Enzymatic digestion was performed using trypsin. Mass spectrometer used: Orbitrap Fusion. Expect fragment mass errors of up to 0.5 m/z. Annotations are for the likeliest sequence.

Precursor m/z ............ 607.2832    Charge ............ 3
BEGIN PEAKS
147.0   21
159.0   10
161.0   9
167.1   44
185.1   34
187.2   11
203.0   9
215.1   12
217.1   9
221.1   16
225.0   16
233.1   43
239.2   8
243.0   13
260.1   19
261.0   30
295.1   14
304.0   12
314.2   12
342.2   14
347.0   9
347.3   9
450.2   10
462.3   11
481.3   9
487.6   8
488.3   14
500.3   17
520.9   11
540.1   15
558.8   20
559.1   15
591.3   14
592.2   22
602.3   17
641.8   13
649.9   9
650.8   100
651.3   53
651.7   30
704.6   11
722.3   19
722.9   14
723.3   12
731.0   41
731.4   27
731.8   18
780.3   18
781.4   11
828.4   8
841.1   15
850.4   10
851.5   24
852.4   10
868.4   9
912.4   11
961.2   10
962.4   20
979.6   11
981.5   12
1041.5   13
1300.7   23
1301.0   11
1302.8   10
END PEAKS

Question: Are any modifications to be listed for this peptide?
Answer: Yes; carbamidomethylation on C4.

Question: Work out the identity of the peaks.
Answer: 147.0 [y1 +K], 260.1 [y2 +I], 347.3 [y3 +S], 462.3 [y4 +D], 591.3 [y5 +E], 851.5 [y7 +FL], 979.6 [y8 +Q], 602.3 [y10 2+ +SH], 1300.7 [y11 +P], 650.8 [y11 2+], 731.0 [y12 2+ +C(cam)], 487.6 [y12 3+], 780.3 [y13 2+ +V], 261.0 [b2 +EM], 841.1 [b7], 342.2 [b3-H2O], 828.4 [b14-H2O 2+], 233.1 [a2], 243.0 [b2-H2O or y2-NH3], 558.8 [b9 2+ or y9 2+], 852.4 [y7 M+1]

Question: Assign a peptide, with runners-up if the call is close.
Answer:
1. EMVC(cam)PSHQFLEDSIK	0.99

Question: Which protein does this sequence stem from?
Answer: Inactive TPR repeat-containing thioredoxin TTL3 (TTL3, Q9SIN1), residues 673 to 687; it is shared, with other genes numbering 2.

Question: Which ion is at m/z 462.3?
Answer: Assignment for m/z 462.3: y4, i.e. the last 4 residues (DSIK), charge 1+.

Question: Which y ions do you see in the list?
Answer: y1, y2, y3, y4, y5, y7, y8, y10, y11, y12 and y13.